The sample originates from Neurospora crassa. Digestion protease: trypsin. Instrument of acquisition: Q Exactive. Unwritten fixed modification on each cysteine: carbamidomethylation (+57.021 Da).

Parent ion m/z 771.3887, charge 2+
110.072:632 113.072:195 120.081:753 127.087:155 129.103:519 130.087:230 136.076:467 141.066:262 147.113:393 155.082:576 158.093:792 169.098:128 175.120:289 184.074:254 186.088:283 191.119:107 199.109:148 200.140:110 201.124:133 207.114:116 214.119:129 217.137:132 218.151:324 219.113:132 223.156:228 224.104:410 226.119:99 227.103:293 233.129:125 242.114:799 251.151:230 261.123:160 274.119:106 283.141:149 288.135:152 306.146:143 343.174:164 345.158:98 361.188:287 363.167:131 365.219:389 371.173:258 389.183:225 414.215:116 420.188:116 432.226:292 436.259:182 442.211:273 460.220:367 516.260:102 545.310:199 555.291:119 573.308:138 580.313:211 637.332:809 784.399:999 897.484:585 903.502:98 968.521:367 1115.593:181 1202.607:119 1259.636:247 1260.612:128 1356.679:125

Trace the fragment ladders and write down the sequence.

The 2+ precursor ion, m/z 771.3887, has neutral mass 1540.763 Da.

y series | from C-terminus | start H2O + H+ (19.018):
y1 147.113: +128.095 = K
y2 218.151: +71.038 = A
y3 365.219: +147.068 = F
y4 436.259: +71.040 = A
y6 580.313: +144.054 = tentatively G + S, order unknown
y7 637.332: +57.019 = G
y8 784.399: +147.067 = F
y9 897.484: +113.085 = L/I
y10 968.521: +71.037 = A
y11 1115.593: +147.072 = F
y13 1259.636: +144.043 = tentatively G + S, order unknown
Beyond the last y ion, up to the whole peptide (MH+): 282.13 = a stretch that the mass alone does not identify

We read the b series from the N-terminus, starting from a proton (1.007):
b2 186.088: +185.081 = tentatively A + N, or G + Q, order unknown
b3 283.141: +97.053 = P

Together the steps give [185.081 Da]P[144.043 Da]FALFG[144.054 Da]AFAK, with each open stretch written as its mass. L stands for leucine or isoleucine, which have the same mass.

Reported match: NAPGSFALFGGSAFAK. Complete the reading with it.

Gap 185.081 -> NA (185.080)
Gap 144.043 -> GS (144.053)
Gap 144.054 -> GS (144.053)
The peptide's calculated mass is 1540.767 Da.

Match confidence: 99%
Marked peaks: 120.081 -> immonium F; 127.087 -> internal-PG-CO; 129.103 -> y1-H2O; 130.087 -> y1-NH3; 147.113 -> y1; 155.082 -> internal-PG; 158.093 -> a2; 169.098 -> internal-AP; 186.088 -> b2; 191.119 -> internal-FA-CO; 200.140 -> y2-H2O; 201.124 -> y2-NH3; 218.151 -> y2; 219.113 -> internal-FA; 224.104 -> internal-PGS-H2O; 226.119 -> internal-APG; 242.114 -> internal-PGS; 283.141 -> b3; 288.135 -> internal-SFA-H2O; 306.146 -> internal-SFA; 363.167 -> internal-GSFA; 365.219 -> y3; 389.183 -> internal-PGSF; 436.259 -> y4; 460.220 -> internal-PGSFA; 573.308 -> internal-PGSFAL; 580.313 -> y6; 637.332 -> y7; 784.399 -> y8; 897.484 -> y9; 968.521 -> y10; 1115.593 -> y11; 1259.636 -> y13